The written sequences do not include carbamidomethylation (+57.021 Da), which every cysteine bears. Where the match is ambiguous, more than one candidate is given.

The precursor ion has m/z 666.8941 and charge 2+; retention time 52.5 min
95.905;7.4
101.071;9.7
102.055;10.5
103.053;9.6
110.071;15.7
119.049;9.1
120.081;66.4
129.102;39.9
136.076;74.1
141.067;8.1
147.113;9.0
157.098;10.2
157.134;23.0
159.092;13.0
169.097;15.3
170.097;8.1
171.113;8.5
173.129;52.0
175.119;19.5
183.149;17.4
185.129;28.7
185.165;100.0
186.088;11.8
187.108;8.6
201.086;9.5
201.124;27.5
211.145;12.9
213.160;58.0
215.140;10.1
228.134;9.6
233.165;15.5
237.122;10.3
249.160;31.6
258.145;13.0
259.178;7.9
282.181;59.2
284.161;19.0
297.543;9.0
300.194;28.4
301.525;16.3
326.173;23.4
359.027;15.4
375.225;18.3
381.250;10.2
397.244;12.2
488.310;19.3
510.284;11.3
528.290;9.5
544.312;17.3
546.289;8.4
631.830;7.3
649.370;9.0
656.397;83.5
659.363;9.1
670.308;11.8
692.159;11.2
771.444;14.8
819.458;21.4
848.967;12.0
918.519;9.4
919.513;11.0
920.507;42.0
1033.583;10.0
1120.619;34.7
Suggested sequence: VLSITYPALVEK
Assignment confidence: 99%
Calculated mass: 1331.7701 Da
Precursor mass error: +2.7 ppm
Share of listed intensity explained: 59%
Backbone bonds with an ion: 8 of 11
Precursor neutral mass: 1331.774 Da
Peak annotations: imm E (102.06); y1-H2O (129.10); imm Y (136.08); y1 (147.11); internal AL-CO (157.13); internal PA (169.10); internal LS-CO (173.13); internal AL (185.13); a2 (185.17); internal LS (201.12); b2 (213.16); internal IT (215.14); y2-H2O (258.15); b3-H2O (282.18); b3 (300.19); y3 (375.23); internal PALV (381.25); y4 (488.31); y6 (656.40); y7 (819.46); y8 (920.51); y9 (1033.58); y10 (1120.62)

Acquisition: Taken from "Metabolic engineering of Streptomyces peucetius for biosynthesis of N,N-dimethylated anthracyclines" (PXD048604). The origin of the sample is Streptomyces peucetius subsp. caesius. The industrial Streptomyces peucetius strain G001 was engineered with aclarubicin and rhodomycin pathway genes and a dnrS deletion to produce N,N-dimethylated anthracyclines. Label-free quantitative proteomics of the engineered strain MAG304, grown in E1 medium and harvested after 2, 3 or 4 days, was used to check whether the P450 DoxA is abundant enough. Proteins were proteolysed with trypsin. Instrument and fragmentation method: Q Exactive HF, HCD.